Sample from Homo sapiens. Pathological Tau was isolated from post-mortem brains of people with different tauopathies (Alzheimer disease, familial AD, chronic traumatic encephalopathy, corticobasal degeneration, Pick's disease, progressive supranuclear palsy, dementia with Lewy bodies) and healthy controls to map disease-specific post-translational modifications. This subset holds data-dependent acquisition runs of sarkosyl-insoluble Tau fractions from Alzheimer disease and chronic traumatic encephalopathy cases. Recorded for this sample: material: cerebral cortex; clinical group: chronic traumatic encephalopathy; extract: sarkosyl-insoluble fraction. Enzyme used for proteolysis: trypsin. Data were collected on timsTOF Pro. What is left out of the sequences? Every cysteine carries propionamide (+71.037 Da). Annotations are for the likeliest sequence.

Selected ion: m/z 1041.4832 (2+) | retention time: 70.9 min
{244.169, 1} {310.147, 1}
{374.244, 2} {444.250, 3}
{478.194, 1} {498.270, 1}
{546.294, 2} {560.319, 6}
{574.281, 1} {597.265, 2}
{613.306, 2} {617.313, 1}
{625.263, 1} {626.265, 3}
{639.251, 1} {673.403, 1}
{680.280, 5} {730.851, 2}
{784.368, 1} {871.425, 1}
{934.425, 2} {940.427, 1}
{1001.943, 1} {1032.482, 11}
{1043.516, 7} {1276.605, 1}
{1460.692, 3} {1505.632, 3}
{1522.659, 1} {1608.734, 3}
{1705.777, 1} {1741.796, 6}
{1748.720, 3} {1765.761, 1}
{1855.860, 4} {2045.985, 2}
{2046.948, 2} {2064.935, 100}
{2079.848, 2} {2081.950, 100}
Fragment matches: 374.244 y4+; 560.319 y5+; 673.403 y6+; 1608.734 y13+; 1522.659 b12+; 1765.761 b14+; 310.147 b3-NH3+; 1505.632 b12-NH3+; 1748.720 b14-NH3+; 1032.482 prec-H2O++
Interpretation: QPTFCSHCTDFIWGIGK
Estimated confidence: 0.90
Modified residues: only the fixed ones
Calculated mass: 2080.9499 Da
Precursor mass error: +0.9 ppm
Intensity explained: 11%
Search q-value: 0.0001
From protein: Protein kinase C gamma type (PRKCG, P05129)
Organism: Homo sapiens